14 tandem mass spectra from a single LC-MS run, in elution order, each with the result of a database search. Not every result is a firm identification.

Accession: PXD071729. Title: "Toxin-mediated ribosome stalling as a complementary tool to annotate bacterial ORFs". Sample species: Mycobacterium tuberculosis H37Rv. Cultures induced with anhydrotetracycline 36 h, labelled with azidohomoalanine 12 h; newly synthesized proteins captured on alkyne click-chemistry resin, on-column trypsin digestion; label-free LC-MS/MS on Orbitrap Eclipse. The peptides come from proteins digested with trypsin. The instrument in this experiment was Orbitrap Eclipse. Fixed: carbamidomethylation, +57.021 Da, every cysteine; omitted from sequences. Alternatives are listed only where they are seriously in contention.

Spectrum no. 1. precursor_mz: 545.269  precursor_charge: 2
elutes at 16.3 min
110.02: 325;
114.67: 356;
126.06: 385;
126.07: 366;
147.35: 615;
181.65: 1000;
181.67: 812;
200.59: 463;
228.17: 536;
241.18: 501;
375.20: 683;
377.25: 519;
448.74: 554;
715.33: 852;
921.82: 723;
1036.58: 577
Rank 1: IASDRGDAER
Assignment confidence: 60%
Ion assignments: y3 375.20, b7 715.33

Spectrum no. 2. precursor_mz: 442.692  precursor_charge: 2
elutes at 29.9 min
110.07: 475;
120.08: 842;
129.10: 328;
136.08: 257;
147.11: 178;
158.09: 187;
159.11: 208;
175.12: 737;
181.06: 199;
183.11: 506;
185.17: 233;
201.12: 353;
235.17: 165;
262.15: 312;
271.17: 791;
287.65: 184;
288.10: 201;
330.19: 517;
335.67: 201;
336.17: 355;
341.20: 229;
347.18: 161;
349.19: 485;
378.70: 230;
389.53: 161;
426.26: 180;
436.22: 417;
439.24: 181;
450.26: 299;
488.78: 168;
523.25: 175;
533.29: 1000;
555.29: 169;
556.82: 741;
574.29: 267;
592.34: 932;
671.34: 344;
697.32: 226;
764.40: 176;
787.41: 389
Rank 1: M(+15.99)GM(+15.99)PFNR
Assignment confidence: 99%
Ion assignments: y1 175.12, y3 436.22, y4 533.29, y1-NH3 158.09, b3-CH4SO 288.10, F immonium 120.08

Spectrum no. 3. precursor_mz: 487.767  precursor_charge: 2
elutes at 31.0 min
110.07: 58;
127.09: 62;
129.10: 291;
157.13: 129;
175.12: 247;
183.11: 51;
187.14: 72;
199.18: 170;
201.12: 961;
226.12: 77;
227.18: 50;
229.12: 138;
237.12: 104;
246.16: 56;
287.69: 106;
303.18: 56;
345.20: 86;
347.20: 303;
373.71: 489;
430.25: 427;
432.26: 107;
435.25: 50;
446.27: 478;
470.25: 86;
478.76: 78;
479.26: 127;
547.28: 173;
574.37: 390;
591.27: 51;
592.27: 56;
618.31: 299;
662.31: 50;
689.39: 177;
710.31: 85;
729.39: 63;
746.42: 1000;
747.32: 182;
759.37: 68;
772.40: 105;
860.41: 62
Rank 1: DLGDKVTAR
Assignment confidence: 99%
Ion assignments: y1 175.12, y2 246.16, y3 347.20, y4 446.27, y5 574.37, y5²⁺ 287.69, y6 689.39, y6²⁺ 345.20, y7 746.42, y7²⁺ 373.71, y8²⁺ 430.25, b2 229.12, a2 201.12, prec-H2O²⁺ 478.76, prec-NH3²⁺ 479.26

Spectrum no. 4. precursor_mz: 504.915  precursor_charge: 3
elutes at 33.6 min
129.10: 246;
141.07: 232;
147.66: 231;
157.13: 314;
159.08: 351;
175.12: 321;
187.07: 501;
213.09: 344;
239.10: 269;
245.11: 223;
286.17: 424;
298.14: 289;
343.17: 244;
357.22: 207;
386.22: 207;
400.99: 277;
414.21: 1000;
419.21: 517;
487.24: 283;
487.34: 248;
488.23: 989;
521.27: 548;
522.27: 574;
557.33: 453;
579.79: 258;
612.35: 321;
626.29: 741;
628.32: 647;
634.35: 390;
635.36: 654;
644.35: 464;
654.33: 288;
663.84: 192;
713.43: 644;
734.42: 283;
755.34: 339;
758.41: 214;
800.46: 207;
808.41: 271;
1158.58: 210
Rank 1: not identified

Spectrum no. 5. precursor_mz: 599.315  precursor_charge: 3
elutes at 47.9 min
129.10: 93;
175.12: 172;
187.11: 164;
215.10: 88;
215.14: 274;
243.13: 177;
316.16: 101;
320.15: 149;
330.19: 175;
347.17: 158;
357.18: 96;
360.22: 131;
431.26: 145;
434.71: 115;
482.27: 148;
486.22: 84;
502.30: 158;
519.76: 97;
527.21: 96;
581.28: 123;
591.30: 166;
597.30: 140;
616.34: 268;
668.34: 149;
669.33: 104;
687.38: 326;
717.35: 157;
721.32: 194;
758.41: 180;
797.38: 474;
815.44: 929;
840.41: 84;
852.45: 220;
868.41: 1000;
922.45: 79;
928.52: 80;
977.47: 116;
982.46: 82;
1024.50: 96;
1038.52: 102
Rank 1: KAAPNDAEAIGAANAANVK
Assignment confidence: 99%
Ion assignments: y3 360.22, y4 431.26, y5 502.30, y6 616.34, y7 687.38, y8 758.41, y9 815.44, y10 928.52, b5 482.27, b6 597.30, b7 668.34, b8 797.38, b9 868.41, b9²⁺ 434.71, b11 1038.52, b11²⁺ 519.76, y1-H2O 129.10, PNDAE internal 527.21

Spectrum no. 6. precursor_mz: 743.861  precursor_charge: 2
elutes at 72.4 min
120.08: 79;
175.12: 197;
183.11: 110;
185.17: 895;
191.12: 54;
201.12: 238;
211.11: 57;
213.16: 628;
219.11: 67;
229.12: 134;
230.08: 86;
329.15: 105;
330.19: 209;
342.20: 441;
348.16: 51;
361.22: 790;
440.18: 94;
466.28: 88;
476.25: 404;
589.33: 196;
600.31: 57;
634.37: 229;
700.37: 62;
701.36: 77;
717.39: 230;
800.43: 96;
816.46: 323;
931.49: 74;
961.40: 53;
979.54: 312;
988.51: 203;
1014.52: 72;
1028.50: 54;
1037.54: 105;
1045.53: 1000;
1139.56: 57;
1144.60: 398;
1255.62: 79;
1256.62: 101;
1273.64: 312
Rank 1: FAECPTFPAPPPR
Assignment confidence: 90%
Ion assignments: y1 175.12, y4 466.28, y6 634.37, y9 979.54, y10 1139.56, b2 219.11, b3 348.16, a2 191.12, F immonium 120.08
Likely interfering peptide: GGVIM(+15.99)DVVTPEQAR, 2+, precursor 744.38. Ions: y5 600.31, y6 701.36, y7 800.43, y9 1014.52

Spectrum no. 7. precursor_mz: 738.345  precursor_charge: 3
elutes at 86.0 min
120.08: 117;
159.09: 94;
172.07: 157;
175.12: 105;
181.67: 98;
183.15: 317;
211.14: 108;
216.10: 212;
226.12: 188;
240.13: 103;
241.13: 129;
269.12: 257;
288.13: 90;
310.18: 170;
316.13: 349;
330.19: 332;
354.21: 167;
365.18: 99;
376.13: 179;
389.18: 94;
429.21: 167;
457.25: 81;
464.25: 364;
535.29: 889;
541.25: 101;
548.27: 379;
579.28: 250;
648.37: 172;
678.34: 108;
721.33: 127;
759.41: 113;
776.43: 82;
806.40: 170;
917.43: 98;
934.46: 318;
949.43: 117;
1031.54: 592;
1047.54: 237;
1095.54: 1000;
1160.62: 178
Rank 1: SQCPFSTADSENLQIPQYK
Assignment confidence: 90%
Ion assignments: y2 310.18, y4 535.29, y5 648.37, y6 776.43, b2 216.10, b3 376.13, y6-NH3 759.41, PQY internal 389.18, F immonium 120.08
Likely interfering peptide: WELLQQVDTSTR, 2+, precursor 738.38. Ions: y1 175.12, b2 316.13, b3 429.21, y4 464.25, y5 579.28, y6 678.34, y7 806.40, y8 934.46, y9 1047.54, y10 1160.62

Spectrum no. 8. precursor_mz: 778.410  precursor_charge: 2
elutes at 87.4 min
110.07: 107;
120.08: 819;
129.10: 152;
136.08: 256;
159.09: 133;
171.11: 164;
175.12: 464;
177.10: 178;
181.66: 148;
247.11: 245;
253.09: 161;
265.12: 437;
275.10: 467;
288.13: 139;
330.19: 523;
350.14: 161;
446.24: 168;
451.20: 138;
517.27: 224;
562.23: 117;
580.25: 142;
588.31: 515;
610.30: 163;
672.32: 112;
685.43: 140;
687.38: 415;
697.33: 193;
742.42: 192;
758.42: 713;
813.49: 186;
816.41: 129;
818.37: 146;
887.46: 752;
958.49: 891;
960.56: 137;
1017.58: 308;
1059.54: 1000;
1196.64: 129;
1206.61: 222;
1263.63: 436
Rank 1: VLHDKFPDLNETK
Assignment confidence: 90%
Ion assignments: y7 816.41, y10 1206.61, y11²⁺ 672.32, y1-H2O 129.10, H immonium 110.07, F immonium 120.08
Likely interfering peptide: EYGFTAEAVAAAAER, 2+, precursor 778.37. Ions: y1 175.12, b3 350.14, y4 446.24, y5 517.27, y6 588.31, y7 687.38, y8 758.42, y9 887.46, y10 958.49, y11 1059.54, y13 1263.63

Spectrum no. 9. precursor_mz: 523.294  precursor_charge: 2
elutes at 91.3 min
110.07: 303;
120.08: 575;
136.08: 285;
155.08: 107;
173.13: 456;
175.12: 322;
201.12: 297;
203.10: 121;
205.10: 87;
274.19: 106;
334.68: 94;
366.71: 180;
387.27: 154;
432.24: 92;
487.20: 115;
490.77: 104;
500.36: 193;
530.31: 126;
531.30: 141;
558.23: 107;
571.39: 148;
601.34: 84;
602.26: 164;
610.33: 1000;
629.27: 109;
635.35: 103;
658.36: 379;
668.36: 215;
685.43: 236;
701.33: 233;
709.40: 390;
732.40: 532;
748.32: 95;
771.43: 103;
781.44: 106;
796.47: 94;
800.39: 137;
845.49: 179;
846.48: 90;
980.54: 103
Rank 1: WSSGQLIVR
Assignment confidence: 90%
Ion assignments: y1 175.12, y2 274.19, y3 387.27, y4 500.36, y6 685.43
Likely interfering peptide: HSYDVVVIGAGGAGLR, 3+, precursor 524.28. Ions: y6 530.31, y7 601.34, b5 602.26, y8 658.36, b6 701.33, b7 800.39

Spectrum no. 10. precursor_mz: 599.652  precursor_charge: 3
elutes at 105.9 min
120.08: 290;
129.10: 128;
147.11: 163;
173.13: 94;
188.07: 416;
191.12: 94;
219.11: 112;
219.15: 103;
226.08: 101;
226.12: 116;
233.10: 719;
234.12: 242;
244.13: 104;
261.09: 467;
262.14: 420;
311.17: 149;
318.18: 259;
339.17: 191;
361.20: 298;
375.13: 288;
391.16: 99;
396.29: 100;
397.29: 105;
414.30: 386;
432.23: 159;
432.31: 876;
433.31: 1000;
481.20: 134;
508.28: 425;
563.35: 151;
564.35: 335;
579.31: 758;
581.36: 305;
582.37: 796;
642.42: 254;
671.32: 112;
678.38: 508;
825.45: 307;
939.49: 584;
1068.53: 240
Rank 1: AATVLLESLVEHTEER
Assignment confidence: 60%
Ion assignments: y5 671.32, b3 244.13, b3-H2O 226.12

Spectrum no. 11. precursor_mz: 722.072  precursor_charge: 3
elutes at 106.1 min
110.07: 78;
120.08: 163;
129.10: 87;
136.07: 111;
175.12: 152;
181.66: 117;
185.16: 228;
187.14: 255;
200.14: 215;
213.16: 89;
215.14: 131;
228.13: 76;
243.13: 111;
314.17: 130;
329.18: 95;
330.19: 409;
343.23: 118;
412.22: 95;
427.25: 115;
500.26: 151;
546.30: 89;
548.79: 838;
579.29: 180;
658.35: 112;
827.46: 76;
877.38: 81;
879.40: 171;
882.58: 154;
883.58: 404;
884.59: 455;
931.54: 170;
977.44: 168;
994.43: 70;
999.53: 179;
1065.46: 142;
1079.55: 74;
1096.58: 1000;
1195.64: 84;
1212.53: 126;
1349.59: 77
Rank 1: TLNTIALELVPPNLEGGKER
Assignment confidence: 90%
Ion assignments: y1 175.12, y5 546.30, y9 999.53, y9²⁺ 500.26, y10 1096.58, y10²⁺ 548.79, y11 1195.64, b2 215.14, b3 329.18, y10-NH3 1079.55, b4-H2O 412.22, a2 187.14, LN-CO internal 200.14, LN internal 228.13, LE internal 243.13, ALE internal 314.17, IALE internal 427.25
Likely interfering peptide: IVSLGAFEHFADGAGDAGFER, 3+, precursor 722.68. Ions: b2 213.16, y5 579.29, y9 879.40, y10 994.43, y11 1065.46, y12 1212.53, y13 1349.59

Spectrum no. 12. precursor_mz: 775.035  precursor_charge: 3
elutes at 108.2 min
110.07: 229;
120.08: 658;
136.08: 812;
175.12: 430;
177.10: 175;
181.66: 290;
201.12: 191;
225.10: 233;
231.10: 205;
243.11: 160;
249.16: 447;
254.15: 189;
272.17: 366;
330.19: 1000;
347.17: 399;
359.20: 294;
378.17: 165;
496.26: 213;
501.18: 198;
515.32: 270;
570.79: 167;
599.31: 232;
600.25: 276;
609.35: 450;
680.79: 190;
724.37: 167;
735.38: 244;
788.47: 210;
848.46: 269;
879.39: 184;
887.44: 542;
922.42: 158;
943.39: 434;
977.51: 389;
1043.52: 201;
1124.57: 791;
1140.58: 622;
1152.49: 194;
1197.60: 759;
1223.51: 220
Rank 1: YLTEFLPVHADDLAEFDGDR
Assignment confidence: 90%
Ion assignments: y1 175.12, y3 347.17, y8 922.42, y10 1152.49, y11 1223.51, y12²⁺ 680.79, a2 249.16, TEF internal 378.17, H immonium 110.07, F immonium 120.08, Y immonium 136.08
Likely interfering peptide: SHM(+15.99)EVLDDLNAIGFANGVGPGVYDIHSPR, 4+, precursor 774.88. Ions: b2 225.10, y2 272.17, y3 359.20, y4 496.26, b4 501.18, b5 600.25, y5 609.35, y6 724.37, y7 887.44, b8 943.39, y9 1043.52, y10 1140.58, y11 1197.60

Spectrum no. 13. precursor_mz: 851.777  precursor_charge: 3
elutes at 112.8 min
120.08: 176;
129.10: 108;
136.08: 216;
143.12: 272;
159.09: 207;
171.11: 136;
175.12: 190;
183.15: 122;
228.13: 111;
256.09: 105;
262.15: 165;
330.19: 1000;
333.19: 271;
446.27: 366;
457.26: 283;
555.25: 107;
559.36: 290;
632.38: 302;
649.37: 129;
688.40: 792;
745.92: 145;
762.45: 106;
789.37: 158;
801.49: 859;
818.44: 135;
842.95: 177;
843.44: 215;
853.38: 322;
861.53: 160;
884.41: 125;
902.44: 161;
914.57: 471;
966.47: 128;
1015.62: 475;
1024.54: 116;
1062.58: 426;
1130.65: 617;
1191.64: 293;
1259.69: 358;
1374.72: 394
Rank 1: VLDAHILVLCGPIWLGDNSSVM(+15.99)K
Assignment confidence: 90%
Ion assignments: y8 853.38, y9 966.47, b6 649.37, b7 762.45, b8 861.53, b11 1191.64, y1-H2O 129.10, W immonium 159.09

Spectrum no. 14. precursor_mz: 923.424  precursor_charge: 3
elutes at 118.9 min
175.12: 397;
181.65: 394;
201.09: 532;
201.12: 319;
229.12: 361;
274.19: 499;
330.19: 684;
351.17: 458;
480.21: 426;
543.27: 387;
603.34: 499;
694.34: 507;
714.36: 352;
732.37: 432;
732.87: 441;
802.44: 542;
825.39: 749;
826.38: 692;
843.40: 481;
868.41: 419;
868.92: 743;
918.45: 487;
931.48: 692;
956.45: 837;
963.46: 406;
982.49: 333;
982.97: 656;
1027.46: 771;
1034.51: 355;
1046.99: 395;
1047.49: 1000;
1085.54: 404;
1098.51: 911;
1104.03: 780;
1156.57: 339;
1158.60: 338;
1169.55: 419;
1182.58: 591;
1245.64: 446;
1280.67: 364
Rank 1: WANATADLLEAEADQAAAMMTLEM(+15.99)GK
Assignment confidence: 90%
Ion assignments: y3 351.17, y4 480.21, y6 694.34, y7 825.39, y9 1027.46, y10 1098.51, y11 1169.55, b8 843.40, b10 1085.54, b11 1156.57, b8-NH3 826.38